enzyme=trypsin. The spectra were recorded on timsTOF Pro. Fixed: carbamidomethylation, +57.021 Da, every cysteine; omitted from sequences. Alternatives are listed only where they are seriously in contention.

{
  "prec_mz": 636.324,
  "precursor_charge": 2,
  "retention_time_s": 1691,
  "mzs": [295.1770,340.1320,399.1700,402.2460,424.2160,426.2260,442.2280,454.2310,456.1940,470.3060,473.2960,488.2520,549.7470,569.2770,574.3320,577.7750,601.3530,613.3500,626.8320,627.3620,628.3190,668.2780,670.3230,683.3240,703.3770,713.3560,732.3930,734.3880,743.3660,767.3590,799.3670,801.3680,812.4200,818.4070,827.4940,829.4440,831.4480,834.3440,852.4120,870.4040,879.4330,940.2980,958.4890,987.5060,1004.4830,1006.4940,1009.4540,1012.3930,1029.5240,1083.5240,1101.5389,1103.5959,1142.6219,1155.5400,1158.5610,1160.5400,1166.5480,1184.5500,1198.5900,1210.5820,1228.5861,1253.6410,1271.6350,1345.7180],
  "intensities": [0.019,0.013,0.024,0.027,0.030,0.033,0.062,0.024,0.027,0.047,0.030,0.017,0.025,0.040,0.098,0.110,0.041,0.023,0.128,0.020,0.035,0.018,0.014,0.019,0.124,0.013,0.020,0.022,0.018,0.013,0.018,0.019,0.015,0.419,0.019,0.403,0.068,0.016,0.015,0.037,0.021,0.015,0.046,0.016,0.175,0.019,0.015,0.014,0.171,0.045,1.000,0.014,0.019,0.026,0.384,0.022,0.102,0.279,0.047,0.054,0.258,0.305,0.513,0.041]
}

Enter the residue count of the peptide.
It has 11 residues.

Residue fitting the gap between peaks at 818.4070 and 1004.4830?
Between the peaks lies a gap of 186.0760, matching tryptophan (W), for which the residue mass is 186.0793.

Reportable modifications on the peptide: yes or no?
No reportable modification.

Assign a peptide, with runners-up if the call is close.
LGPWDETALNR (confidence 0.99)

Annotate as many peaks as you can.
m/z 1101.5389: y9
m/z 818.4070: y7
m/z 1158.5610: y10
m/z 1004.4830: y8
m/z 703.3770: y6
m/z 574.3320: y5
m/z 1083.5240: y9-H2O
m/z 569.2770: b5
m/z 870.4040: b8
m/z 456.1940: internal-GPWD
m/z 402.2460: y3
m/z 399.1700: internal-PWD
m/z 799.3670: b7

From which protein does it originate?
EF-hand domain-containing protein (L914_11162, W2IRM9), residues 238 to 248; it is shared, with other genes numbering 1.

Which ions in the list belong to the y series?
y3, y5, y6, y7, y8, y9 and y10.

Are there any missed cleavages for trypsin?
Zero.

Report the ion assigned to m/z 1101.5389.
The peak at m/z 1101.5389 comes from y9, that is, the last 9 residues (PWDETALNR), charge 1+.